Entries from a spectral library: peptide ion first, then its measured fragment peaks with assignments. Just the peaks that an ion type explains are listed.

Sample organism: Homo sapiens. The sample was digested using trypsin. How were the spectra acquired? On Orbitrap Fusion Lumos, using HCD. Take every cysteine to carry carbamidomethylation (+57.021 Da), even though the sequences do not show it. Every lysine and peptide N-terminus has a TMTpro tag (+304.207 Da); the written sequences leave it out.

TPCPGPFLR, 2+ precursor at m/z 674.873
175.119 23 y1
305.214 8 intact tag
378.267 11 a1
406.263 49 b1
512.287 7 PGPFL internal
515.298 7 y4-NH3
635.351 6 a3
663.346 28 b3
665.867 8 p-H2O 2+
669.372 20 y6-NH3
686.398 23 y6
817.420 21 b5
926.454 10 y8-NH3
943.481 100 y8
1061.541 7 b7
Confidence in the match: 0.99

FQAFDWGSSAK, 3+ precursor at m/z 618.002
120.081 34 imm F
159.092 78 imm W
263.103 9 FD internal
305.214 12 intact tag
451.320 58 y1
452.283 22 b1
522.357 37 y2
580.342 36 b2
609.389 29 y3
651.379 52 b3
696.421 17 y4
735.433 8 y5-H2O
753.442 32 y5
798.446 20 b4
913.474 100 b5
Confidence in the match: 0.99

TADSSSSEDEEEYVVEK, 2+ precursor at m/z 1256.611
305.214 23 intact tag
406.261 31 b1
451.319 82 y1
477.299 17 b2
580.362 78 y2
592.325 100 b3
679.357 18 b4
679.430 95 y3
766.389 23 b5
778.498 37 y4
853.422 26 b6
940.454 12 b7
941.561 36 y5
1069.495 28 b8
1070.602 15 y6
1184.521 57 b9
1199.646 15 y7
1247.601 40 p-H2O 2+
1313.566 17 b10
1328.687 22 y8
1442.606 20 b11
1443.714 12 y9
1571.649 34 b12
1659.777 9 y11
1734.710 22 b13
1833.786 16 b14
Confidence in the match: 0.99